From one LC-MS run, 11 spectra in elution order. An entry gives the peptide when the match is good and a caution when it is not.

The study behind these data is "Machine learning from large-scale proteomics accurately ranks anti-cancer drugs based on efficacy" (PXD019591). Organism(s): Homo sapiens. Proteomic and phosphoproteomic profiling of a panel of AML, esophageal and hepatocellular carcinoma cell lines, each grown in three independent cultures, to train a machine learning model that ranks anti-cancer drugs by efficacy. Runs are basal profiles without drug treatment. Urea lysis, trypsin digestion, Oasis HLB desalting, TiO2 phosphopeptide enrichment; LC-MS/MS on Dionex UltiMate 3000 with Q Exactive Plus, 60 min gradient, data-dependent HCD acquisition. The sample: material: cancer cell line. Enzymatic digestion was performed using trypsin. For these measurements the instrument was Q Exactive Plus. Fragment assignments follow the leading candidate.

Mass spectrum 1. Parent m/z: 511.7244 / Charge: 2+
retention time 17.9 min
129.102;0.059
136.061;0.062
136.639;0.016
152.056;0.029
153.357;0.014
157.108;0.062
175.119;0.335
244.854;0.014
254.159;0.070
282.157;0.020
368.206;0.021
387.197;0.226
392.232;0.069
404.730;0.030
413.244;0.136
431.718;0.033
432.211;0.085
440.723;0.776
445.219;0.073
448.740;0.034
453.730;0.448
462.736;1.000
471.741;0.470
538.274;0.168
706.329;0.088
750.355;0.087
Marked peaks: 175.119 = y1+, 387.197 = y3+, 254.159 = b2+, 368.206 = b3+, 157.108 = y1-H2O+, 538.274 = b5-H3PO4+, 750.355 = b7-H3PO4+, 462.736 = parent-H3PO4++
Sequences that fit:
- RPNTS(+79.97)PDR, probability 0.90
- RPNT(+79.97)SPDR, probability 0.05
These differ only in where the modification sits.
Modified residues: phosphorylation on S5; Chemical formula: C37H64N15O17P; Calculated monoisotopic mass: 1021.4342 Da; Precursor mass error: +0.0 ppm; Intensity explained: 44%

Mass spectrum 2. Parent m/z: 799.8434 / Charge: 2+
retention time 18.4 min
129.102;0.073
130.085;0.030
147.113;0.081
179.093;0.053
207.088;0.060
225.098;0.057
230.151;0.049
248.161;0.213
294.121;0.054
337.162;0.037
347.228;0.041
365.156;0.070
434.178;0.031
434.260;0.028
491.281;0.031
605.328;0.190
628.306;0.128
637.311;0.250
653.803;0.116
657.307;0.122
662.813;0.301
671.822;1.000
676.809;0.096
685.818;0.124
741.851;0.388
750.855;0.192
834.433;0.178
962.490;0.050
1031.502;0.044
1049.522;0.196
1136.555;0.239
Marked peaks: 147.113 = y1+, 248.161 = y2+, 347.228 = y3+, 434.260 = y4+, 491.281 = y5+, 605.328 = y7+, 834.433 = y9+, 962.490 = y10+, 1049.522 = y11+, 1136.555 = y12+, 637.311 = y13++, 129.102 = y1-H2O+, 130.085 = y1-NH3+, 230.151 = y2-H2O+, 628.306 = y13-H2O++, 671.822 = y14-H3PO4++, 365.156 = b4-H3PO4+, 750.855 = parent-H3PO4++, 207.088 = int(HS-H2O), 225.098 = int(HS)
Sequences that fit:
- ASS(+79.97)HSSQTQGGGSVTK, probability 0.60
- AS(+79.97)SHSSQTQGGGSVTK, probability 0.35
These differ only in where the modification sits.

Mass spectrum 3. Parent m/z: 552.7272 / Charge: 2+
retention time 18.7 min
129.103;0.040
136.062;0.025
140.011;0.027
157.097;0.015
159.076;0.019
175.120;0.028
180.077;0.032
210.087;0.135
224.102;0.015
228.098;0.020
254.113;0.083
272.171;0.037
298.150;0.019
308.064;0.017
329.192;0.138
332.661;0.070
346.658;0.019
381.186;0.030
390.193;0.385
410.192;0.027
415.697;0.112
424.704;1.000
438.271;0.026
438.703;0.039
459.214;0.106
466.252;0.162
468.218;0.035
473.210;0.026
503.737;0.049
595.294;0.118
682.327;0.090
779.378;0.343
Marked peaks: 175.120 = y1+, 272.171 = y2+, 329.192 = y3+, 466.252 = y4+, 595.294 = y5+, 298.150 = y5++, 682.327 = y6+, 779.378 = y7+, 390.193 = y7++, 159.076 = b2+, 332.661 = y6-H2O++, 381.186 = y7-H2O++, 424.704 = y8-H3PO4++, 468.218 = y9-H3PO4++, 228.098 = b3-H3PO4+, 308.064 = b3-H2O+, 503.737 = parent-H3PO4++
Sequences that fit:
- ASS(+79.97)PSEHGPR, probability 0.99
Modified residues: phosphorylation on S3; Chemical formula: C41H66N15O19P; Calculated monoisotopic mass: 1103.4397 Da; Precursor mass error: +0.1 ppm; Intensity explained: 78%

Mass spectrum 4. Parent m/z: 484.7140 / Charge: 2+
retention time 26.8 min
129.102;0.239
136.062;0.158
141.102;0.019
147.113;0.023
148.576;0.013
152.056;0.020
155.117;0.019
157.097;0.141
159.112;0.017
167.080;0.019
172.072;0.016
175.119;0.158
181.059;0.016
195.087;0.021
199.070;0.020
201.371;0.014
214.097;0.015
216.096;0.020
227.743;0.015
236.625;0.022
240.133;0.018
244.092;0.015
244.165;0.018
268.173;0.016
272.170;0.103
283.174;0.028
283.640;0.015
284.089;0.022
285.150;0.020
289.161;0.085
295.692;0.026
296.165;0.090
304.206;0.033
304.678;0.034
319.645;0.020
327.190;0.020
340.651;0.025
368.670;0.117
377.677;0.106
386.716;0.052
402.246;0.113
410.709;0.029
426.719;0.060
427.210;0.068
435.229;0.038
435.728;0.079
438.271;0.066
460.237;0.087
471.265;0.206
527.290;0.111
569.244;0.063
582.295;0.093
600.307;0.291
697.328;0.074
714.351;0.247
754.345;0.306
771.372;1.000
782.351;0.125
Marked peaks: 175.119 = y1+, 289.161 = y2+, 402.246 = y3+, 569.244 = y4+, 157.097 = b2+, 471.265 = y4-H3PO4+, 600.307 = y5-H3PO4+, 714.351 = y6-H3PO4+, 771.372 = y7-H3PO4+, 129.102 = a2+, 435.728 = parent-H3PO4++, 172.072 = int(GN), 216.096 = int(NE-CO), 244.092 = int(NE)
Sequences that fit:
- VGNES(+79.97)LNR, probability 0.99
Modified residues: phosphorylation on S5; Chemical formula: C35H62N13O17P; Calculated monoisotopic mass: 967.4124 Da; Precursor mass error: +1.1 ppm; Intensity explained: 55%

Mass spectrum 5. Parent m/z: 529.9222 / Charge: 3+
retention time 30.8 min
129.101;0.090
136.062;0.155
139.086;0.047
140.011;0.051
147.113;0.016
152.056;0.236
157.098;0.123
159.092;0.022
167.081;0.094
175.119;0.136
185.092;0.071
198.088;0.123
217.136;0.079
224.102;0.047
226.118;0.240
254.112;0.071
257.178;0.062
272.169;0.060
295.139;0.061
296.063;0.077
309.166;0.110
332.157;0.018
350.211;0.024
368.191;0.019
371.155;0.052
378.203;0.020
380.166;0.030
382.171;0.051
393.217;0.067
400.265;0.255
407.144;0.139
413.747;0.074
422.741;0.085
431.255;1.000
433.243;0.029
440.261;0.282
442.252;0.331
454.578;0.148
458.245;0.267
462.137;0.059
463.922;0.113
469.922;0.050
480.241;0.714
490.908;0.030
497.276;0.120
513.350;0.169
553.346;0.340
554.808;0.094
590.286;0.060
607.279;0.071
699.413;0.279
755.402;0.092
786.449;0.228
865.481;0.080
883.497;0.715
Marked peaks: 147.113 = y1+, 400.265 = y3+, 513.350 = y4+, 257.178 = y4++, 699.413 = y6+, 350.211 = y6++, 786.449 = y7+, 883.497 = y8+, 442.252 = y8++, 554.808 = y10++, 296.063 = b3+, 129.101 = y1-H2O+, 865.481 = y8-H2O+, 433.243 = y8-H2O++, 497.276 = y9-H2O++, 198.088 = b3-H3PO4+, 295.139 = b4-H3PO4+, 382.171 = b5-H3PO4+, 462.137 = b5-H2O+, 607.279 = b7-H3PO4+, 371.155 = int(PSGE)
Sequences that fit:
- AGS(+79.97)PSPQPSGELPRK, probability 0.95
Modified residues: phosphorylation on S3; Chemical formula: C64H107N20O25P; Calculated monoisotopic mass: 1586.7454 Da; Precursor mass error: -0.4 ppm; Intensity explained: 37%

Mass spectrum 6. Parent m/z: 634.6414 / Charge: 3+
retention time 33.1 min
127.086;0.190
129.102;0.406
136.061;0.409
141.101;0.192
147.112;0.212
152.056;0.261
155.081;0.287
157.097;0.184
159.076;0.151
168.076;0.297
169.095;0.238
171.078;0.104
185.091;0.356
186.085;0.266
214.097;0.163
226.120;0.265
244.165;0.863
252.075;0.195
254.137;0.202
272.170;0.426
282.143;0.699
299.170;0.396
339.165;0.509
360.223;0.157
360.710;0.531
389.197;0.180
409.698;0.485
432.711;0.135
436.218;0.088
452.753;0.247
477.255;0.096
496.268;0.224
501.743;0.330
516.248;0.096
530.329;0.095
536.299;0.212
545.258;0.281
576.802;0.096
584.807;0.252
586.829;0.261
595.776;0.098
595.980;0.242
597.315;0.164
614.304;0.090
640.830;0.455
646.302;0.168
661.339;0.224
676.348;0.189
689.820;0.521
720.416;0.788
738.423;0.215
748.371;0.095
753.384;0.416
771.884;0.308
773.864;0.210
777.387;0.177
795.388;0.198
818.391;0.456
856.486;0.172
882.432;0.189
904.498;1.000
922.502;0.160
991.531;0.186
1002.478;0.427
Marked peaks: 147.112 = y1+, 244.165 = y2+, 818.391 = y7+, 409.698 = y7++, 1002.478 = y9+, 501.743 = y9++, 545.258 = y10++, 595.776 = y11++, 646.302 = y12++, 689.820 = y13++, 773.864 = y15++, 186.085 = b2+, 299.170 = b3+, 129.102 = y1-H2O+, 157.097 = y3-H3PO4++, 720.416 = y7-H3PO4+, 360.710 = y7-H3PO4++, 904.498 = y9-H3PO4+, 452.753 = y9-H3PO4++, 991.531 = y10-H3PO4+, 496.268 = y10-H3PO4++, 597.315 = y12-H3PO4++, 640.830 = y13-H3PO4++, 676.348 = y14-H3PO4++, 753.384 = y16-H3PO4++, 168.076 = b2-H2O+, 282.143 = b3-NH3+, 339.165 = b4-NH3+, 436.218 = b5-NH3+, 882.432 = b10-H2O+, 127.086 = int(GP-CO), 141.101 = int(PA-CO), 155.081 = int(GP), 159.076 = int(AS), 169.095 = int(PA), 185.091 = int(SP), 226.120 = int(GPA)
Sequences that fit:
- QGLGPASTTSPSPGPRS(+79.97)PK, probability 0.99
Modified residues: phosphorylation on S17; Chemical formula: C77H129N24O30P; Calculated monoisotopic mass: 1900.9044 Da; Precursor mass error: -1.1 ppm; Intensity explained: 71%

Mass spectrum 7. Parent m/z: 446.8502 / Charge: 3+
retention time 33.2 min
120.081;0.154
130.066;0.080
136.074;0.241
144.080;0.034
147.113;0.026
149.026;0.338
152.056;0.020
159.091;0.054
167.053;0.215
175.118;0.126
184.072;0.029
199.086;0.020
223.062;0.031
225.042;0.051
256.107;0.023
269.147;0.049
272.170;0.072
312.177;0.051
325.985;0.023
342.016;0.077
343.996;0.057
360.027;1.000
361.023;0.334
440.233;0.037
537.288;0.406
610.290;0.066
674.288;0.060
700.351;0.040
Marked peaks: 175.118 = y1+, 312.177 = y2+, 440.233 = y3+, 537.288 = y4+, 269.147 = y4++, 700.351 = y5+, 256.107 = b2-H3PO4+, 136.074 = imm Y, 159.091 = imm W
Sequences that fit:
- S(+79.97)WGNNYPQHR, probability 0.99
Modified residues: phosphorylation on S1; Chemical formula: C55H76N19O19P; Calculated monoisotopic mass: 1337.5302 Da; Precursor mass error: -1.1 ppm; Intensity explained: 28%

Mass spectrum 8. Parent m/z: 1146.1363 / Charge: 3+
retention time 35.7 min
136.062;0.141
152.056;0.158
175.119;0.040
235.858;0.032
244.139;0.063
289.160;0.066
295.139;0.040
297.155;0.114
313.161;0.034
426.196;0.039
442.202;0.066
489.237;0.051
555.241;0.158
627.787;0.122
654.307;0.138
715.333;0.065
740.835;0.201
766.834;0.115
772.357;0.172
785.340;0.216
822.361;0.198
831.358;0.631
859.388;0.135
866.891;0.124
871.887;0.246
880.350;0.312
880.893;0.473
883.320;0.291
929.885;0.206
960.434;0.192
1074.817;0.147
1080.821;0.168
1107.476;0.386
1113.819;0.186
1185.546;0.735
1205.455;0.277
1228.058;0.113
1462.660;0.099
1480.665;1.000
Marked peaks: 175.119 = y1+, 289.160 = y2+, 489.237 = y4+, 715.333 = y6+, 772.357 = y7+, 859.388 = y8+, 960.434 = y9+, 1185.546 = y11+, 244.139 = b2+, 883.320 = b7+, 1205.455 = b10+, 880.350 = b15++, 929.885 = b16++, 627.787 = y12-H3PO4++, 1480.665 = y14-H3PO4+, 740.835 = y14-H3PO4++, 313.161 = b3-H3PO4+, 442.202 = b4-H3PO4+, 785.340 = b7-H3PO4+, 1107.476 = b10-H3PO4+, 766.834 = b14-H3PO4++, 831.358 = b15-H3PO4++, 880.893 = b16-H3PO4++, 297.155 = int(PAQ), 426.196 = int(PAQE), 555.241 = int(PAQEE), 654.307 = int(PAQEEV)
Sequences that fit:
- RSS(+79.97)EEVDGQHPAQEEVPES(+79.97)PQTSGPEAENR, probability 0.75
- RS(+79.97)SEEVDGQHPAQEEVPES(+79.97)PQTSGPEAENR, probability 0.25
These differ only in where the modification sits.

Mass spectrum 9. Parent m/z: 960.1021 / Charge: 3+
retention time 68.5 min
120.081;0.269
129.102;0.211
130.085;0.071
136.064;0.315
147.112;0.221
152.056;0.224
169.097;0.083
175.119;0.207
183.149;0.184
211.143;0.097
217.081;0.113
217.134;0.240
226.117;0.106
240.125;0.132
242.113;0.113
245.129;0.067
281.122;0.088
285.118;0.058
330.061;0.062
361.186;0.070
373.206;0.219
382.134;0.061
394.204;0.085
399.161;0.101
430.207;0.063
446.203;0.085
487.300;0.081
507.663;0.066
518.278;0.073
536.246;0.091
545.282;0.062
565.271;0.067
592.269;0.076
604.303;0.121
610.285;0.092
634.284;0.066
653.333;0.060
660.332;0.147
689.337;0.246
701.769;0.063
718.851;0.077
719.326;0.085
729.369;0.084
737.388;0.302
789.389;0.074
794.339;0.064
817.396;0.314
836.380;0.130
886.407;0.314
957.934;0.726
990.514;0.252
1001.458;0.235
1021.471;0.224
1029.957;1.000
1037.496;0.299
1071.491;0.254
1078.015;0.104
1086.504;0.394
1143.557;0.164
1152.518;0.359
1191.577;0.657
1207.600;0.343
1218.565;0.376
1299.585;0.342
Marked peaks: 175.119 = y1+, 487.300 = y5+, 737.388 = y7+, 1037.496 = y10+, 1152.518 = y11+, 1299.585 = y12+, 957.934 = y17++, 1001.458 = y18++, 1029.957 = y19++, 1086.504 = y20++, 1191.577 = y22++, 285.118 = b3-H3PO4+, 399.161 = b4-H3PO4+, 183.149 = int(PI-CO), 211.143 = int(PI), 217.134 = int(PF-CO), 242.113 = int(GSP), 245.129 = int(PF), 120.081 = imm F
Sequences that fit:
- S(+79.97)QSNPILGSPFFSHFDGQDSYAAAVR, probability 0.80
- SQS(+79.97)NPILGSPFFSHFDGQDSYAAAVR, probability 0.15
These differ only in where the modification sits.

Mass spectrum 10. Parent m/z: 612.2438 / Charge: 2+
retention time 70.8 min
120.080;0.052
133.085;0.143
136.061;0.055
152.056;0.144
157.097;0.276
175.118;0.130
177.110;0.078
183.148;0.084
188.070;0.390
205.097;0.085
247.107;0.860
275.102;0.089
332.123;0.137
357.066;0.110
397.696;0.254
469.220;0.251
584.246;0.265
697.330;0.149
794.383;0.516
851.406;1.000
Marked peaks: 175.118 = y1+, 469.220 = y3+, 584.246 = y4+, 697.330 = y5+, 794.383 = y6+, 397.696 = y6++, 851.406 = y7+, 275.102 = b2-H3PO4+, 332.123 = b3-H3PO4+
Sequences that fit:
- (+42.01)-S(+79.97)YGPLDMYR, probability 0.99
Modified residues: acetylation on the N-terminus and phosphorylation on S1; Chemical formula: C51H75N12O19PS; Calculated monoisotopic mass: 1222.4730 Da; Precursor mass error: +0.1 ppm; Intensity explained: 55%

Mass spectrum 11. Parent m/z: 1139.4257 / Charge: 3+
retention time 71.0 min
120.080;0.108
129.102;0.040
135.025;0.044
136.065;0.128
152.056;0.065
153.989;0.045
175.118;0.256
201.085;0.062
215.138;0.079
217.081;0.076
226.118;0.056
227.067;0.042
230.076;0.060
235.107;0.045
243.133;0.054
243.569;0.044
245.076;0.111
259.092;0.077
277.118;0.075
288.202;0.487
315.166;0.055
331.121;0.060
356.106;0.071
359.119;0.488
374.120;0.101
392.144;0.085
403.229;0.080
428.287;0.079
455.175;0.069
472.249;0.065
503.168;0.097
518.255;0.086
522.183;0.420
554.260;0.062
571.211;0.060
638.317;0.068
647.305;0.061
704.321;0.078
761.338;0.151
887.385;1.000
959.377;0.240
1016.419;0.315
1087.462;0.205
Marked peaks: 175.118 = y1+, 288.202 = y2+, 403.229 = y3+, 518.255 = y4+, 647.305 = y5+, 704.321 = y6+, 761.338 = y7+, 243.133 = b2+, 959.377 = b8+, 887.385 = y9-H3PO4+, 1016.419 = y10-H3PO4+, 1087.462 = y11-H3PO4+, 215.138 = a2+, 201.085 = int(EA), 217.081 = int(ED-CO), 227.067 = int(ED-H2O), 245.076 = int(ED), 259.092 = int(EE), 277.118 = int(FE), 356.106 = int(EDE-H2O), 359.119 = int(GGED), 374.120 = int(EDE), 392.144 = int(EDF), 120.080 = imm F
Sequences that fit:
- LEDEEEDVVIEDFEEDS(+79.97)EAEGS(+79.97)GGEDDIR, probability 0.90
Modified residues: phosphorylation on S17 and phosphorylation on S22; Chemical formula: C132H200N32O70P2; Calculated monoisotopic mass: 3415.2549 Da; Precursor mass error: +0.1 ppm; Intensity explained: 74%